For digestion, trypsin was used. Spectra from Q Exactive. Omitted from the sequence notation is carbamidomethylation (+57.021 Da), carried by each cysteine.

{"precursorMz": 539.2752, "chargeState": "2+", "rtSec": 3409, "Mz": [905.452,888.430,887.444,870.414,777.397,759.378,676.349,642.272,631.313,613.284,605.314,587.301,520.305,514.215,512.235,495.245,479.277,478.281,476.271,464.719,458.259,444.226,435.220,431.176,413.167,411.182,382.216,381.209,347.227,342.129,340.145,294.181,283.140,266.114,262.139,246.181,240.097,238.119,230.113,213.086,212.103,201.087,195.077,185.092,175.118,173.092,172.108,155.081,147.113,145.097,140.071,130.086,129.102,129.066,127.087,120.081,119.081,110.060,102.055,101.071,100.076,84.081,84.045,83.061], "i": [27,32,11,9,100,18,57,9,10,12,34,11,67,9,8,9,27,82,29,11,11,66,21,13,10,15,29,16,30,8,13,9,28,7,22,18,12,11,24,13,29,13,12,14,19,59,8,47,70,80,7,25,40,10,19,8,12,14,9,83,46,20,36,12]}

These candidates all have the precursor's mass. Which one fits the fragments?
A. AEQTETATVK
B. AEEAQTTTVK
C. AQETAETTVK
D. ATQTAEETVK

ATQTAEETVK, choice D. The counts of b and y ions that match are 4 for A, 4 for B, 3 for C and 9 for D.

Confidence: good, 90%
Alternative assignments: ATQTAEESIK, speculative, 5%
Fragment assignments, taking the likeliest candidate: 147.113: y1 | 246.181: y2 | 347.227: y3 | 476.271: y4 | 605.314: y5 | 676.349: y6 | 777.397: y7 | 905.452: y8 | 173.092: b2 | 129.102: y1-H2O | 130.086: y1-NH3 | 458.259: y4-H2O | 587.301: y5-H2O | 887.444: y8-H2O | 888.430: y8-NH3 | 444.226: y8-H2O++ | 495.245: y9-NH3++ | 155.081: b2-H2O | 283.140: b3-H2O | 145.097: a2 | 201.087: internal-AE | 212.103: internal-TQ-H2O | 230.113: internal-TQ | 431.176: internal-TAEE | 84.045: Imm-E-H2O | 84.081: Imm-K-NH3 | 101.071: Imm-Q | 102.055: Imm-E